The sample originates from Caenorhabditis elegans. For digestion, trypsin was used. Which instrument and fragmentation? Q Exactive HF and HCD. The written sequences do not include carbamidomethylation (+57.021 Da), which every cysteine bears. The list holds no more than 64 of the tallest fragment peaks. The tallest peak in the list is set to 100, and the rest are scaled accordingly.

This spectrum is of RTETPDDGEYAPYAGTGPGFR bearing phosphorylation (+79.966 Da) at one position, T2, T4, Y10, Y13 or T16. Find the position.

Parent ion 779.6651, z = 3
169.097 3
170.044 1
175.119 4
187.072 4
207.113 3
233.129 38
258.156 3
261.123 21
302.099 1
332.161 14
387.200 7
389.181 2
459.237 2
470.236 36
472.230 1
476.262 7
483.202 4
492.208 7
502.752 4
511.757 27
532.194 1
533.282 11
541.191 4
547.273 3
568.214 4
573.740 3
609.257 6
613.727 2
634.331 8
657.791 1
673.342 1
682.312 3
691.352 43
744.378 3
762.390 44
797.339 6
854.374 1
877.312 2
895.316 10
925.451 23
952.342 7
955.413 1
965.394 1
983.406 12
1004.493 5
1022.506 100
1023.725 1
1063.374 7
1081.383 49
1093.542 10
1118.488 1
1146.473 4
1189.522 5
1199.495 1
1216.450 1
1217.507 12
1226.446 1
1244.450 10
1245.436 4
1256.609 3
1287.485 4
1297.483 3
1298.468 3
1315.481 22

Site: T4. Peptide: RTET(+79.97)PDDGEYAPYAGTGPGFR. With the modification on T4 there is a fit to b2+ at 258.156 and b3+ at 387.200; with it on T2 there is not. The evidence from b7+ at 895.316, b8+ at 952.342 and b9+ at 1081.383 fits T4 and not Y10. The ions y10++ at 511.757, y10+ at 1022.506 and b9+ at 1081.383 fit T4 and not Y13.

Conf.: high
Peaks accounted for:
175.119	y1+
476.262	y4+
533.282	y5+
634.331	y6+
691.352	y7+
762.390	y8+
925.451	y9+
1022.506	y10+
511.757	y10++
1093.542	y11+
547.273	y11++
1256.609	y12+
258.156	b2+
387.200	b3+
568.214	b4+
895.316	b7+
952.342	b8+
1081.383	b9+
541.191	b9++
1244.450	b10+
1315.481	b11+
459.237	y4-NH3+
673.342	y7-H2O+
744.378	y8-H2O+
1004.493	y10-H2O+
502.752	y10-H2O++
470.236	b4-H3PO4+
682.312	b6-H3PO4+
797.339	b7-H3PO4+
877.312	b7-H2O+
854.374	b8-H3PO4+
983.406	b9-H3PO4+
1063.374	b9-H2O+
492.208	b9-H3PO4++
532.194	b9-H2O++
1146.473	b10-H3PO4+
1226.446	b10-H2O+
573.740	b10-H3PO4++
613.727	b10-H2O++
1217.507	b11-H3PO4+
1297.483	b11-H2O+
1298.468	b11-NH3+
609.257	b11-H3PO4++
657.791	b12-H3PO4++
1216.450	a10+
1287.485	a11+
169.097	internal-AP
187.072	internal-GE
233.129	internal-PY-CO
261.123	internal-PY
302.099	internal-DGE
332.161	internal-YAP
389.181	internal-PYAG